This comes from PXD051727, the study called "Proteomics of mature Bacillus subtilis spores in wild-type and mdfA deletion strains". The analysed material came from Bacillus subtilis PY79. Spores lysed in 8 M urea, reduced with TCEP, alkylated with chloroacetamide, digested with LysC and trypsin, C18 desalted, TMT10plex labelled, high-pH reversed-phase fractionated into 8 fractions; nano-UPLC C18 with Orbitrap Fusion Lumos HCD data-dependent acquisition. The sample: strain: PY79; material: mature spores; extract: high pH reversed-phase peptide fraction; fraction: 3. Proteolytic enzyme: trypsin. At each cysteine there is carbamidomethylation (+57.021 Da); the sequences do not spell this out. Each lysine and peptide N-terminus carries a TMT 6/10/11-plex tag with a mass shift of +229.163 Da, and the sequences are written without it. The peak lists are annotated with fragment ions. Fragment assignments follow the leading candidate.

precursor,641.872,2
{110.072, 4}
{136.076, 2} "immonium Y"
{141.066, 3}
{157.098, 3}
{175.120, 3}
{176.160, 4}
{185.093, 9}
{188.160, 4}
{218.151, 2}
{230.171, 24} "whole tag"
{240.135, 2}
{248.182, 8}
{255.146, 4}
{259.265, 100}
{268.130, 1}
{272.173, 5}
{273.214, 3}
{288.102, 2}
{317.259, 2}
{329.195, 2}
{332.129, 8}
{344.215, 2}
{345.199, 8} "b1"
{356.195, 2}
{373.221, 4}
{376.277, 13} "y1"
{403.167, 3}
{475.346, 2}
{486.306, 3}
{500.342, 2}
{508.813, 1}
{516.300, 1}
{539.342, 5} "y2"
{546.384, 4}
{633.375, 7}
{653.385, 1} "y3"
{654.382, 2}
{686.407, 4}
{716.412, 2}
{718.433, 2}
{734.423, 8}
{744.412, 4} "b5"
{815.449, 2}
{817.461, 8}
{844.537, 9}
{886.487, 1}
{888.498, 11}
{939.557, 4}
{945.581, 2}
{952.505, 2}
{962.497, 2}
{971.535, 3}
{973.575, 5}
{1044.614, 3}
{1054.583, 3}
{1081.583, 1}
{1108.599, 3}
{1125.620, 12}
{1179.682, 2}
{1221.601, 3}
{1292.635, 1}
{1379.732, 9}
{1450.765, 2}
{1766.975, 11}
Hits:
1. N[Deamidated]TAINYK (confidence 0.35)
2. NTAIN[Deamidated]YK (confidence 0.10)